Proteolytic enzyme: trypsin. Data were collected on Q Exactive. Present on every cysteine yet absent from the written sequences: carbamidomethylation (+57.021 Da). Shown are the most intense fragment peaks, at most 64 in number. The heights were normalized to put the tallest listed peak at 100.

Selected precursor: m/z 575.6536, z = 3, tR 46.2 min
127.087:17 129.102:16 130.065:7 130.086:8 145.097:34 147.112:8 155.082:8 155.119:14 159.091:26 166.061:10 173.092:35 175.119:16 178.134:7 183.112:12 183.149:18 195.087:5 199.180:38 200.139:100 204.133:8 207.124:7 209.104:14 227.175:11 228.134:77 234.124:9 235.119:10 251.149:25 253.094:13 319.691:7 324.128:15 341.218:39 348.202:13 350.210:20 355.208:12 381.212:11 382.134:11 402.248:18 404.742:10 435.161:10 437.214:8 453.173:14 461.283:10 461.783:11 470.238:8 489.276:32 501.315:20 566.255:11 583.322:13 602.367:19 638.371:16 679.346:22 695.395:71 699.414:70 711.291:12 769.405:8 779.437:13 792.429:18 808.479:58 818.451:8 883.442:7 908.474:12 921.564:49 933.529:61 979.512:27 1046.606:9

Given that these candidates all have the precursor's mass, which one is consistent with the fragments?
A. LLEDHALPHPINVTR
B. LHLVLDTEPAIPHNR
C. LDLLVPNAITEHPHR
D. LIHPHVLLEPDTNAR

It's A: LLEDHALPHPINVTR.

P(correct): 99%
Interpreted peaks: 175.12 -> y1+, 199.18 -> a2+, 227.18 -> b2+, 324.13 -> DHA internal, 348.20 -> LPH internal, 350.21 -> y6++, 382.13 -> EDH internal, 437.21 -> DHAL internal, 453.17 -> EDHA internal, 489.28 -> y4+, 602.37 -> y5+, 679.35 -> b6+, 699.41 -> y6+, 792.43 -> b7+, 818.45 -> y7-H2O+, 933.53 -> y8+, 1046.61 -> y9+